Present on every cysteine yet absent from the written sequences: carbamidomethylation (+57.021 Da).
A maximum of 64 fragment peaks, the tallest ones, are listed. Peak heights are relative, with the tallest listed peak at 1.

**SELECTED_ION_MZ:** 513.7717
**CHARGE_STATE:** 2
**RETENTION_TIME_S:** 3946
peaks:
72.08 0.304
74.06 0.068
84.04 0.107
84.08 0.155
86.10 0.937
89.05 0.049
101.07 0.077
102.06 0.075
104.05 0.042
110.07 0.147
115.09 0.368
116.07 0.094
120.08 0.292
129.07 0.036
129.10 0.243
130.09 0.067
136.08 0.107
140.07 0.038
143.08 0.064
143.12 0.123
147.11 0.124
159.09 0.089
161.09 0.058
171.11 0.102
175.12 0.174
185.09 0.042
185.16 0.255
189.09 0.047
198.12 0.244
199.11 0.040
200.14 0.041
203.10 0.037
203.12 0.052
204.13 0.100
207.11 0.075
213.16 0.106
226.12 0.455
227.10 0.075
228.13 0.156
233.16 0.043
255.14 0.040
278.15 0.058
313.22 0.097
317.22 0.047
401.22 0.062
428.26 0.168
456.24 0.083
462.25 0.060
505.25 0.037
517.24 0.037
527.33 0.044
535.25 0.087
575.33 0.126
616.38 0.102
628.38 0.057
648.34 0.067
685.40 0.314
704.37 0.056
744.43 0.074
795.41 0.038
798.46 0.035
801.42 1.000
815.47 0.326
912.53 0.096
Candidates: {"PQPEITWR": "very strong"}
PTMs: none
Chemical formula: C47H71N13O13
Calculated monoisotopic mass: 1025.5294 Da
Precursor mass error: -0.6 ppm
Backbone bonds with an ion: 5 of 7
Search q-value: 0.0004
Observed mass: 1025.529 Da
Interpreted peaks: 801.42 = y6 | 86.10 = Imm-L/I | 226.12 = b2 | 198.12 = a2 | 175.12 = y1 | 575.33 = y4 | 84.04 = Imm-E-H2O | 159.09 = Imm-W | 456.24 = y7-H2O²⁺ | 101.07 = Imm-Q | 102.06 = Imm-E | 74.06 = Imm-T | 648.34 = b6-H2O | 401.22 = y6²⁺ | 462.25 = y3 | 704.37 = y5 | 505.25 = precursor-NH3²⁺

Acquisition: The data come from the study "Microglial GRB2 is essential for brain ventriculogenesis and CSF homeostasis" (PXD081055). Sample origin: Mus musculus. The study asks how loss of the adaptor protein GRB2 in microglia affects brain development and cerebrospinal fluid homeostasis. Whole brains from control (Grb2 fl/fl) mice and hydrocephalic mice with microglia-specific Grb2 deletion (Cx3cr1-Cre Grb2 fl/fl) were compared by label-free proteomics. The proteins were cleaved with trypsin. Instrument: Q Exactive Plus, HCD.